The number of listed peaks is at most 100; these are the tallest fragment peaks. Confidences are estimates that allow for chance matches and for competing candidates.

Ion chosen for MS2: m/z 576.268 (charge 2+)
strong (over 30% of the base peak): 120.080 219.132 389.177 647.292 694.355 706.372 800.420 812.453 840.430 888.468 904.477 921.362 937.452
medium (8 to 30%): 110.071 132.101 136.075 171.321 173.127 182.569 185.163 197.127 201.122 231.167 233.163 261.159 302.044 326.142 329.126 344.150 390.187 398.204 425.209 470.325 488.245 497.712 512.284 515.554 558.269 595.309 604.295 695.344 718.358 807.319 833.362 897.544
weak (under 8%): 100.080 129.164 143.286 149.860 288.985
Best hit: FLEQEC[Carbamidomethyl]NVL, 99%
Formula: C50H78N12O17S; Bond coverage: 5 of 8; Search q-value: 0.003; Protein: Pulmonary surfactant-associated protein B (SFTPB, P07988); Location: 95-103; Specificity: one end was not made by the enzyme; Order not fixed by the main ion series: F1-L2, E3-E5
Interpreted peaks: 120.080 -> immonium F | 921.362 -> b7 | 647.292 -> b5 | 261.159 -> b2 | 233.163 -> a2 | 132.101 -> y1 | 807.319 -> b6 | 231.167 -> y2

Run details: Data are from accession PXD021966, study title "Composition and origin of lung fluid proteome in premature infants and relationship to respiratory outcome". This one is from Homo sapiens. Experimental condition: material: tracheal aspirate; clinical group: intubated premature infant with lung injury. enzyme=trypsin. Acquired on Q Exactive with HCD.